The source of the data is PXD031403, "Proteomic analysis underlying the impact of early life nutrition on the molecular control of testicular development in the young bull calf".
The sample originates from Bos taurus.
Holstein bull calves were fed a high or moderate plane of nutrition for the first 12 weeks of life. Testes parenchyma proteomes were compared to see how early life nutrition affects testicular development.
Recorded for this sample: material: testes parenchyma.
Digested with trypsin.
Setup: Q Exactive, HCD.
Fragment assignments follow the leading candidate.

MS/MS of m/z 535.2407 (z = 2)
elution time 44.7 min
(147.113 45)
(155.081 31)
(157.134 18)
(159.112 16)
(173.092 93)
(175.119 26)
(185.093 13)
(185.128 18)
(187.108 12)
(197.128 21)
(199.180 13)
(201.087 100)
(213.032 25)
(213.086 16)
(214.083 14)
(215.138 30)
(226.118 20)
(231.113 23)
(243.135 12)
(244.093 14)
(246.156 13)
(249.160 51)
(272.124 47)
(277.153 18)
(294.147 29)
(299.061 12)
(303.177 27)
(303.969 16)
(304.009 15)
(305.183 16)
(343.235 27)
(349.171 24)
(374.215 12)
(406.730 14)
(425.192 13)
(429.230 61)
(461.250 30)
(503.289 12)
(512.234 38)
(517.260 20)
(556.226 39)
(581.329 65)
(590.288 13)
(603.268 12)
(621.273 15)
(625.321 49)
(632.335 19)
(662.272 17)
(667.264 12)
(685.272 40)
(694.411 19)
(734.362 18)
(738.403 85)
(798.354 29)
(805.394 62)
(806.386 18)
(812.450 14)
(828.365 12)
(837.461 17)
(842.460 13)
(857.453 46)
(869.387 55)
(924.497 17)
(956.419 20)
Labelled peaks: 147.113 (y1 +K); 294.147 (y2 +M[Oxidation]); 425.192 (y3 +M); 556.226 (y4 +M); 685.272 (y5 +E); 798.354 (y6 +L); 869.387 (y7 +A); 201.087 (b2 +AE); 272.124 (b3 +A); 621.273 (y5-CH4SO); 667.264 (y5-H2O); 734.362 (y6-CH4SO); 805.394 (y7-CH4SO); 173.092 (a2)
Sequence: AEALEMMM[Oxidation]K (highly likely, 85%); AEALEMM[Oxidation]MK (less likely, 10%)
Localization is not certain.
Mods: oxidation on M8 | Precursor mass error: +1.4 ppm | Intensity explained: 34% | Bond coverage: 7 of 8 | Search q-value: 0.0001 | Protein: Microtubule-associated protein 4 (MAP4, P36225) | Protein's organism: Bos taurus | Precursor neutral mass: 1068.467 Da | Residues the ladder does not order: A1-E2
Probable second peptide in the scan: GSSVLLYSDK, 2+, precursor 534.78. Ions: 349.171 (y3); 512.234 (y4); 625.321 (y5); 738.403 (y6); 924.497 (y8)